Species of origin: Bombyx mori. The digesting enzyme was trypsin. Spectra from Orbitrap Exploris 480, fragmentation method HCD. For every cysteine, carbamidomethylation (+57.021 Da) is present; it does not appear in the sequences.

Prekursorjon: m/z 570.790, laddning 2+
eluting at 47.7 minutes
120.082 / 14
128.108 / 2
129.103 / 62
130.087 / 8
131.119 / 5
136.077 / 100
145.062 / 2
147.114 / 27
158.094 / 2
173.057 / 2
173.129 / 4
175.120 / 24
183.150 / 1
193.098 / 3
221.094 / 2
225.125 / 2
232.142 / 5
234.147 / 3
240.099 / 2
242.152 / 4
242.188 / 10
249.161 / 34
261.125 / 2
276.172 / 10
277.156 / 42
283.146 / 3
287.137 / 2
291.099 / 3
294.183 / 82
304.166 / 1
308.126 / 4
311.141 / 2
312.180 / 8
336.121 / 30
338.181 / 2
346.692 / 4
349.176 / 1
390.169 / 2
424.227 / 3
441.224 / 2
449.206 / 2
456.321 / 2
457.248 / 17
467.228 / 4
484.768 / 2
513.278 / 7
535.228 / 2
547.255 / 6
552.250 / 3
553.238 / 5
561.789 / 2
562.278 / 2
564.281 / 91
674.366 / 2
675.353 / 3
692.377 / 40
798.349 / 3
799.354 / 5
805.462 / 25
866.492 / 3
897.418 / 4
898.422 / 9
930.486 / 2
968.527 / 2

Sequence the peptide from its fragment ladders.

From precursor m/z 570.790 and charge 2+, the neutral mass comes to 1139.565 Da.

Start at 19.018 (water plus a proton) and follow the y series from the C-terminus:
y1 175.120: +156.102 = R
y2 304.166: +129.046 = E
y3 467.228: +163.062 = Y
y4 564.281: +97.053 = P
y5 692.377: +128.096 = K
y6 805.462: +113.085 = L/I
y7 968.527: +163.065 = Y
Last y ion to whole peptide (MH+): 172.05 = a gap consistent with D + G

Beginning at a proton (1.007), read the b ions from the N-terminus:
b2 173.057: +172.050 = a gap consistent with D + G
b3 336.121: +163.064 = Y
b4 449.206: +113.085 = L/I

That gives <gap 172.050>YLKPYER; these steps do not settle the rest. L is written for L/I.

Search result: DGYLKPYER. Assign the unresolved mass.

172.050 Da is DG, whose residues add up to 172.048.
The whole peptide comes to 1139.561 Da, against 1139.565 measured.

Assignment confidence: confident
Peaks accounted for: imm. Y = 136.077 | y4+ = 564.281 | int YL = 277.156 | y5+ = 692.377 | int YL-CO = 249.161 | b3+ = 336.121 | y6+ = 805.462 | y1+ = 175.120 | int LK = 242.188 | y8++ = 513.278 | y4-NH3+ = 547.255 | y5++ = 346.692 | a3+ = 308.126 | y3+ = 467.228 | int GY-CO = 193.098 | y5-NH3+ = 675.353 | b4+ = 449.206 | int PYE = 390.169 | int GY = 221.094 | y1-NH3+ = 158.094 | prec-NH3++ = 562.278 | b2+ = 173.057 | a2+ = 145.062 | y7++ = 484.768 | y7+ = 968.527 | y5-NH3++ = 338.181 | y5-H2O+ = 674.366 | int PY = 261.125 | y2-NH3+ = 287.137 | prec-H2O++ = 561.789 | y2+ = 304.166